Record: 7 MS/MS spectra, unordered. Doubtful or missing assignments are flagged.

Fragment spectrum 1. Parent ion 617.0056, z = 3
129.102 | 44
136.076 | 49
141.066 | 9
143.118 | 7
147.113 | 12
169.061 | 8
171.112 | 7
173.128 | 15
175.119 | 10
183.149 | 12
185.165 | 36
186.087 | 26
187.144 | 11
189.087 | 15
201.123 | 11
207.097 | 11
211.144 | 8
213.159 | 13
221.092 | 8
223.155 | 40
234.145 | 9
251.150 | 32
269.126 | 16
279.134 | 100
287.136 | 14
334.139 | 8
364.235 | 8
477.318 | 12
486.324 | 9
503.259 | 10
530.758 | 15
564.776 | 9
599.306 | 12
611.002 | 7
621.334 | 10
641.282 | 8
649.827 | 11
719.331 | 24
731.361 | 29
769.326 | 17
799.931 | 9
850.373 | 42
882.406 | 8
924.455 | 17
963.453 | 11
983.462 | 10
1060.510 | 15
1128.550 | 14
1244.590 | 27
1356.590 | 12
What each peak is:
175.119 y1 +R
503.259 y4 +Q[+0.9840]QA
719.331 y6 +TD
850.373 y7 +M
963.453 y8 +I
1060.510 y9 +P
530.758 y9++
1244.590 y11 +PS
799.931 y14++ +LLK
251.150 b2 +HI
364.235 b3 +L
477.318 b4 +L
223.155 a2
611.002 p-H2O+++
Ranked matches:
1) HILLKPSPIMTDQ[+0.9840]QAR 55%
2) HILLKPSPIMTDQQ[+0.9840]AR 40%
Observed mass: 1847.995 Da

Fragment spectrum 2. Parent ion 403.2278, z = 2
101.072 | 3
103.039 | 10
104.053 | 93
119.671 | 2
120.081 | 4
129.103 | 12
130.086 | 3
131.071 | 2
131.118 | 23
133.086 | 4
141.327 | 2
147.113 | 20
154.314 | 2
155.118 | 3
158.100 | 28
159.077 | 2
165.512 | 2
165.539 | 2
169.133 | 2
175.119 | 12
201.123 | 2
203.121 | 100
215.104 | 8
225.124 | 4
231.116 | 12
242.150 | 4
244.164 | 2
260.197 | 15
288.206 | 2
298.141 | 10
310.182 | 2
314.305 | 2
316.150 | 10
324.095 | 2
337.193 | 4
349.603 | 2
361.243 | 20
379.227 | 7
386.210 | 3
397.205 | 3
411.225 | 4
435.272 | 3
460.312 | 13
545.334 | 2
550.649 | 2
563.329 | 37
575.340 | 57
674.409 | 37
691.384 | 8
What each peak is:
147.113 y1 +K
260.197 y2 +L
361.243 y3 +T
460.312 y4 +V
575.340 y5 +D
674.409 y6 +V
231.116 b2 +MV
129.103 y1-H2O
130.086 y1-NH3
203.121 a2
201.123 VT internal
215.104 VD internal
298.141 DVT-H2O internal
316.150 DVT internal
104.053 imm. M
Ranked matches:
1) MVDVTLK 99%
Modifications: none; Elemental formula: C35H64N8O11S; Error: -0.6 ppm; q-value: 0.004; Observed mass: 804.441 Da

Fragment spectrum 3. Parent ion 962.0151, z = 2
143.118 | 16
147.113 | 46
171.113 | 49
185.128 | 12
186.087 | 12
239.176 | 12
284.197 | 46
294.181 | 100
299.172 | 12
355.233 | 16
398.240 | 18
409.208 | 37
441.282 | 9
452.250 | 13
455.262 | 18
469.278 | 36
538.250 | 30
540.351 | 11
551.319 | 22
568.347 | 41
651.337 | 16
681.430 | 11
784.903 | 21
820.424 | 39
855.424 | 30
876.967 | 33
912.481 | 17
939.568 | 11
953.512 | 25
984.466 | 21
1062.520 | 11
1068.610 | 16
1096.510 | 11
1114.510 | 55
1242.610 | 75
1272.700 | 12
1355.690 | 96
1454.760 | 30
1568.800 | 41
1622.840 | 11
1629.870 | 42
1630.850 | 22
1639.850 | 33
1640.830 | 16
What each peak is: none
Ranked matches: unassigned
Observed mass: 1922.016 Da

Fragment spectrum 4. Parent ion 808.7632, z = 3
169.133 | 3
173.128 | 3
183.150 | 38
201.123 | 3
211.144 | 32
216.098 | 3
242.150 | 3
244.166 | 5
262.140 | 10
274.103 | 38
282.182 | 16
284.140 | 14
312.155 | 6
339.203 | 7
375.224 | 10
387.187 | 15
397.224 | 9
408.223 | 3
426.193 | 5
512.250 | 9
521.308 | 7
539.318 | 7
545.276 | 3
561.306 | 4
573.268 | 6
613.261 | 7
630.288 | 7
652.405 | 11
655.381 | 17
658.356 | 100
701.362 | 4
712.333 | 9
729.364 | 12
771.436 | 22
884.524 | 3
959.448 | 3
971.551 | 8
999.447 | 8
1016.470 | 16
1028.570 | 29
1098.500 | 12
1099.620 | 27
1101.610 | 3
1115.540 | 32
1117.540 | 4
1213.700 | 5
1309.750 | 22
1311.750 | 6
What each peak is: none
Ranked matches: no peptide assigned
Observed mass: 2423.268 Da

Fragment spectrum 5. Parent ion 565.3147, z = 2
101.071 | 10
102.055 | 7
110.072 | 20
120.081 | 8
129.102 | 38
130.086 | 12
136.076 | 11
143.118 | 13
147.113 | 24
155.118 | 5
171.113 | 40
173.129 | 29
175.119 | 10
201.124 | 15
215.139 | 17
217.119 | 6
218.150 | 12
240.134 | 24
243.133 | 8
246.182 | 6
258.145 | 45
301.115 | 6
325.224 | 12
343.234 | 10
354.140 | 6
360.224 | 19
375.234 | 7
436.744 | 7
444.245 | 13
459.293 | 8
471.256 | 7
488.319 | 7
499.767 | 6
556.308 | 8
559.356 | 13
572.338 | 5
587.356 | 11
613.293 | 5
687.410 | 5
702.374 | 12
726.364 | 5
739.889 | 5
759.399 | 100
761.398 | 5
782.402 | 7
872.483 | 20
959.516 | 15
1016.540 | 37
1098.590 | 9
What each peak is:
147.113 y1 +K
246.182 y2 +V
360.224 y3 +N
459.293 y4 +V
587.356 y5 +Q
702.374 y6 +D
759.399 y7 +G
872.483 y8 +L
436.744 y8++
959.516 y9 +S
1016.540 y10 +G
171.113 b2 +LG
258.145 b3 +S
129.102 y1-H2O
130.086 y1-NH3
471.256 y9-H2O++
499.767 y10-H2O++
240.134 b3-H2O
143.118 a2
556.308 p-H2O++
173.129 SL-CO internal
201.124 SL internal
301.115 GDQ internal
101.071 imm. Q
Ranked matches:
1) LGSLGDQVNVK 99%
Modifications: none; Elemental formula: C48H84N14O17; Error: +0.8 ppm; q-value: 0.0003; Observed mass: 1128.615 Da

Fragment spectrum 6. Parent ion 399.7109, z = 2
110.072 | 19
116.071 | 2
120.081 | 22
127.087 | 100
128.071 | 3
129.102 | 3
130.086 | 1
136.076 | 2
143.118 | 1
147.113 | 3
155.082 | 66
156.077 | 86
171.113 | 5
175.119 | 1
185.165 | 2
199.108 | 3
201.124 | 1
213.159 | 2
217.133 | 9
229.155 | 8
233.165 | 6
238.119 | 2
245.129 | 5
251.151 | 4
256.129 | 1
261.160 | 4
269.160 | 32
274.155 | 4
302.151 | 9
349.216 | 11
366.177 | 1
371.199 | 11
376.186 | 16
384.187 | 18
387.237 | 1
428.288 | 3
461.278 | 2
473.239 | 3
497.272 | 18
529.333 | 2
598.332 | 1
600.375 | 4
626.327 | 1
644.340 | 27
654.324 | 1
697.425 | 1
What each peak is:
156.077 y1 +H
269.160 y2 +L
384.187 y3 +D
497.272 y4 +I
644.340 y5 +F
371.199 y6++ +P
155.082 b2 +GP
302.151 b3 +F
251.151 y2-H2O
366.177 y3-H2O
626.327 y5-H2O
127.087 a2
274.155 a3
217.133 PF-CO internal
233.165 FI-CO internal
245.129 PF internal
261.160 FI internal
376.186 FID internal
473.239 PFID internal
110.072 imm. H
120.081 imm. F
Ranked matches:
1) GPFIDLH 99%
Modifications: none; Elemental formula: C38H55N9O10; Error: +0.1 ppm; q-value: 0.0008; Observed mass: 797.407 Da

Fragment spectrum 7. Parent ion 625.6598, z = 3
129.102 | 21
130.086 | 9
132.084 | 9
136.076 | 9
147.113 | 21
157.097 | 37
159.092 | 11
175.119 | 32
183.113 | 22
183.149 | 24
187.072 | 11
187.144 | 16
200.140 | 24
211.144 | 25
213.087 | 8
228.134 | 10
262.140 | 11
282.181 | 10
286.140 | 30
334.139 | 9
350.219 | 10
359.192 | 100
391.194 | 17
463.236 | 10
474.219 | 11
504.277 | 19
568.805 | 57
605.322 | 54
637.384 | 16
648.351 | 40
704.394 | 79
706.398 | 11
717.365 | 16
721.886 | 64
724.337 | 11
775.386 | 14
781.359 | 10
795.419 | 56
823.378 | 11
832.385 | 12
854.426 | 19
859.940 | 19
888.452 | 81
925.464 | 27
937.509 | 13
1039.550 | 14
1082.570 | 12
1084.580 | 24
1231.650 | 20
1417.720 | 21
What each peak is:
147.113 y1 +K
262.140 y2 +D
359.192 y3 +P
474.219 y4 +D
1082.570 y10
648.351 y12++ +GR
721.886 y13++ +F
795.419 y14++ +F
859.940 y15++ +E
888.452 y16++ +G
157.097 b2 +VG
286.140 b3 +E
130.086 y1-NH3
775.386 b7-H2O
129.102 a2
187.072 GE internal
213.087 DP internal
334.139 GEF internal
Ranked matches:
1) VGEFFGRPP[+15.9949]LTAIDPDK 35%
2) VGEFFGRP[+15.9949]PLTAIDPDK 35%
Observed mass: 1873.958 Da

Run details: Proteins were proteolysed with trypsin. Mass spectrometer: Q Exactive.